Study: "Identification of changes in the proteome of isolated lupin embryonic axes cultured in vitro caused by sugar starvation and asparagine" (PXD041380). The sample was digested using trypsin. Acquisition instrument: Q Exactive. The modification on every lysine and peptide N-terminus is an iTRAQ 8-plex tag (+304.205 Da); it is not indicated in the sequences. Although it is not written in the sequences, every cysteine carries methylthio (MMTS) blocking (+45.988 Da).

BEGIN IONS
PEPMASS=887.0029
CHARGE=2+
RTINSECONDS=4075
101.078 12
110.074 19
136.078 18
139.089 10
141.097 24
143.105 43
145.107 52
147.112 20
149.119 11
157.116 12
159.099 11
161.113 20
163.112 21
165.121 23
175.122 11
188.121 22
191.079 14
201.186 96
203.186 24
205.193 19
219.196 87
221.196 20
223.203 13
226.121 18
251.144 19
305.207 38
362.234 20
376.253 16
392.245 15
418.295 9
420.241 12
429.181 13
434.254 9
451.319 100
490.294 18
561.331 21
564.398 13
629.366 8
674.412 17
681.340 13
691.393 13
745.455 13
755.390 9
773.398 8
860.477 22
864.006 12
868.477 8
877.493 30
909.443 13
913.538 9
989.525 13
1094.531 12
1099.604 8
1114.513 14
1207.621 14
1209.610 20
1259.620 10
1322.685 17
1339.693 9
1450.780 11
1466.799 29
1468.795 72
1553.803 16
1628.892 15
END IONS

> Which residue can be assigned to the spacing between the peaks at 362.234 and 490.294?
Spacing 128.060 -> glutamine (Q), residue mass 128.059.

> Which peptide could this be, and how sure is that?
GQALADEYGIK - 99%

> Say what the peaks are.
y_1 (451.319); y_2 (564.398); y_5 (913.538); y_7 (1099.604); b_1 (362.234); b_2 (490.294); b_3 (561.331); b_4 (674.412); b_5 (745.455); b_6 (860.477); b_7 (989.525); b_9 (1209.610); b_10 (1322.685); Y immonium (136.078)